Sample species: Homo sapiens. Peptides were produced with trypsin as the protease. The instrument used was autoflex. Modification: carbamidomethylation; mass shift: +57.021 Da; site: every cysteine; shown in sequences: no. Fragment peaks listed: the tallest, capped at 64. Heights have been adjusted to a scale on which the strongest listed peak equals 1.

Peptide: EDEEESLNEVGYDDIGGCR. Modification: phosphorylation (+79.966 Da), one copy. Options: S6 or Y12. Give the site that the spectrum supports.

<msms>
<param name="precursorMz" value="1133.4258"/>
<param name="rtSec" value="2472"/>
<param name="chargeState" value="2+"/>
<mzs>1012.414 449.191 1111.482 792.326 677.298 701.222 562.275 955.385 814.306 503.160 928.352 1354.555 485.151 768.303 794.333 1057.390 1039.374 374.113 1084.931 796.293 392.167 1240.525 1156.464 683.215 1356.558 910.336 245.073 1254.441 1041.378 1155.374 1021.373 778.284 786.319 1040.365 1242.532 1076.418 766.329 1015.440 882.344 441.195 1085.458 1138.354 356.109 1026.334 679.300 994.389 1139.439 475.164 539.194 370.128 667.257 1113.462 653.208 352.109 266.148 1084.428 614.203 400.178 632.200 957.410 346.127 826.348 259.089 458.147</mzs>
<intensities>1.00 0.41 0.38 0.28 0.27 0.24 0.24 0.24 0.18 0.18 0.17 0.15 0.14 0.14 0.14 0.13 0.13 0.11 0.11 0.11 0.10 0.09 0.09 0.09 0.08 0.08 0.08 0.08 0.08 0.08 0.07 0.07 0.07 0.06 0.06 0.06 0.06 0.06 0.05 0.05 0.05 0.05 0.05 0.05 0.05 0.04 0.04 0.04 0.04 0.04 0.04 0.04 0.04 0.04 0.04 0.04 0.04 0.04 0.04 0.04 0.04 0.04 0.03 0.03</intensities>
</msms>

Supporting ion data: y8 at 955.385, y9 at 1012.414 and y10 at 1111.482. Fit: S6, not Y12. Site = S6; peptide = EDEEES[Phospho]LNEVGYDDIGGCR.

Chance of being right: 0.99
Labelled peaks:
392.167: y3
449.191: y4
562.275: y5
677.298: y6
792.326: y7
955.385: y8
1012.414: y9
1111.482: y10
1240.525: y11
1354.555: y12
882.344: y15 2+
245.073: b2
374.113: b3
503.160: b4
632.200: b5
1026.334: b8
1155.374: b9
1254.441: b10
994.389: y9-H2O
356.109: b3-H2O
485.151: b4-H2O
614.203: b5-H2O
701.222: b6-H3PO4
814.306: b7-H3PO4
928.352: b8-H3PO4
1057.390: b9-H3PO4
1138.354: b9-NH3
1156.464: b10-H3PO4
346.127: a3
475.164: a4
1084.428: precursor-H3PO4 2+
259.089: EE internal
400.178: NEVG internal